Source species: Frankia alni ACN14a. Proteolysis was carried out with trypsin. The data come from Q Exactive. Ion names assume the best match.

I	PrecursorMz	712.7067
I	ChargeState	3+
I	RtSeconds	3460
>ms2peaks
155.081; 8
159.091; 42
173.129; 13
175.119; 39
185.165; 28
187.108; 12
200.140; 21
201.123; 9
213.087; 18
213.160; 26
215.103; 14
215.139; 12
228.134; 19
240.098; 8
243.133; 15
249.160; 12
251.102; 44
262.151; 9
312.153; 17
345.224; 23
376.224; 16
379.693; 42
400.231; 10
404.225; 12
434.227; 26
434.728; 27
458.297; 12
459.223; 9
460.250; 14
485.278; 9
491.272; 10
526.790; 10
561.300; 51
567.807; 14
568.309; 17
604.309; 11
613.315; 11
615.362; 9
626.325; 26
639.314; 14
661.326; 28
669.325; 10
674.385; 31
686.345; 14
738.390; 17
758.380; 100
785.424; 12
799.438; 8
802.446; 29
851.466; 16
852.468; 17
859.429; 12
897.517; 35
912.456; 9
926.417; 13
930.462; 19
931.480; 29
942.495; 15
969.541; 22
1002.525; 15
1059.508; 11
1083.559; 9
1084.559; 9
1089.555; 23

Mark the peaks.
y5+ at 561.300 | imm. W at 159.091 | y1+ at 175.119 | y6+ at 674.385 | y7+ at 802.446 | y8+ at 931.480 | a2+ at 185.165 | b2+ at 213.160 | y3+ at 345.224 | y10+ at 1089.555 | b3+ at 376.224 | y9+ at 1002.525 | y4+ at 460.250 | y7-NH3+ at 785.424

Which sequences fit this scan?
{"VLYIGVSEWSAEQITDAVR": 0.99}

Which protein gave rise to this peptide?
Potassium channel beta chain (FRAAL5130, Q0RFH3), residues 145 to 163.